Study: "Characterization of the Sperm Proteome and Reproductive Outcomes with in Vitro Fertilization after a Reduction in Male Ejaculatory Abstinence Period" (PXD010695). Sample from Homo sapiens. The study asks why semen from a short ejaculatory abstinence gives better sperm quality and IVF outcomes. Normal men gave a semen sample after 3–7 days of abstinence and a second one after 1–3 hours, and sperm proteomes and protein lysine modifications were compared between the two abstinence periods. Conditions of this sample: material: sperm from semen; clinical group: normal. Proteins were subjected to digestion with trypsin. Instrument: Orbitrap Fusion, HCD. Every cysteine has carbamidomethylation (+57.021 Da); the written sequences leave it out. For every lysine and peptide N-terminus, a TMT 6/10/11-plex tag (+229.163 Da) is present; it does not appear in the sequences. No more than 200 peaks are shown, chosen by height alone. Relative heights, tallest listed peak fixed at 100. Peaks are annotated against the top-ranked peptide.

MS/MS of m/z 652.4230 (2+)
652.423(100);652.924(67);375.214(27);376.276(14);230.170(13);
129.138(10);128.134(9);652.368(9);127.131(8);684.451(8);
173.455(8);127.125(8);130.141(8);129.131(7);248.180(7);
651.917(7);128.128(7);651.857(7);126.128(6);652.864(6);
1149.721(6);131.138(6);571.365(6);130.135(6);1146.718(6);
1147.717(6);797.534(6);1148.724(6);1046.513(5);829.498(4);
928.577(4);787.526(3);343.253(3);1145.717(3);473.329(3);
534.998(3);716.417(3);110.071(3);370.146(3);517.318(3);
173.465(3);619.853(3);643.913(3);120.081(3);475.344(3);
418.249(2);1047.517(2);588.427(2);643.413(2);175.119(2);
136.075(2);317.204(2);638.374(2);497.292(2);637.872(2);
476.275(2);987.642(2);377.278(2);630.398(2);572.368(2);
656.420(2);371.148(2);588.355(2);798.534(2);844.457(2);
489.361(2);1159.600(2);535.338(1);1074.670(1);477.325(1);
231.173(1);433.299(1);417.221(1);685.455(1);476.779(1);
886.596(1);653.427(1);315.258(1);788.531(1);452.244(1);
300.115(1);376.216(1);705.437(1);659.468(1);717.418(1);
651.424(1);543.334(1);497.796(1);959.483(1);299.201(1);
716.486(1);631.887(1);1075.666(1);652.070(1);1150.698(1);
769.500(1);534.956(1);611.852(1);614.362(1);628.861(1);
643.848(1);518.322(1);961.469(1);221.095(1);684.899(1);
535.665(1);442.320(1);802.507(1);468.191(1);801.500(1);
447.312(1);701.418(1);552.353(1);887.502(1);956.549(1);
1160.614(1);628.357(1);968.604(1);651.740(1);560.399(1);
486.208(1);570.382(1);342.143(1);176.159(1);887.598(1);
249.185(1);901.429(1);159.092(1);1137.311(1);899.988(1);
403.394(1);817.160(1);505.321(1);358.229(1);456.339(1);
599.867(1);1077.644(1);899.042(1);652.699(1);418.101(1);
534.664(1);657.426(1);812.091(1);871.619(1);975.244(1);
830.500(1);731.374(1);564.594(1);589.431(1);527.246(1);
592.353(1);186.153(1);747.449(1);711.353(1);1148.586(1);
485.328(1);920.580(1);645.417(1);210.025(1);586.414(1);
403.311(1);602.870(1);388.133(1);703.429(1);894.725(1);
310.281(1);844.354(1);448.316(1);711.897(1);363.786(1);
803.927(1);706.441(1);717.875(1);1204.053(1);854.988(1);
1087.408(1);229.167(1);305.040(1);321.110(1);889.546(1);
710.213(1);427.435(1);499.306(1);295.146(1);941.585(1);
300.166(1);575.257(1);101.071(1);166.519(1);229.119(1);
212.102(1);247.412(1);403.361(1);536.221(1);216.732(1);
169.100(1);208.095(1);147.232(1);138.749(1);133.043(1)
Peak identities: 376.276 y1; 475.344 y2; 588.427 y3; 716.486 y4; 787.526 y5; 886.596 y6; 987.642 y7; 317.204 b1; 418.249 b2; 517.318 b3; 588.355 b4; 716.417 b5; 829.498 b6; 499.306 b3-H2O; 801.500 a6; 643.413 parent-H2O++; 643.913 parent-NH3++; 652.423 parent++; 101.071 imm Q; 230.170 cleaved tag; 126.128 reporter; 127.125 reporter; 127.131 reporter; 128.128 reporter; 128.134 reporter; 129.131 reporter; 129.138 reporter; 130.135 reporter; 130.141 reporter; 131.138 reporter; 231.173 cleaved tag 13C; 377.278 y1 13C; 518.322 b3 13C; 589.431 y3 13C; 652.924 parent++ 13C; 653.427 parent++ 13C2; 717.418 b5 13C; 788.531 y5 13C; 802.507 a6 13C; 830.500 b6 13C; 887.598 y6 13C
Matches:
1) STVAQLVK, secure
Modifications: only the fixed ones
Formula: C53[13C]8H108N12[15N]2O16
Calculated mass: 1302.8277 Da
Precursor mass error: +2.9 ppm
Share of listed intensity explained: 53%
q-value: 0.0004
Protein: ATP synthase F(1) complex subunit alpha, mitochondrial (ATP5F1A, P25705)
Residues: 254-261
Protein's organism: Homo sapiens
Measured neutral mass: 1302.831 Da
Order not shown by the fragments: none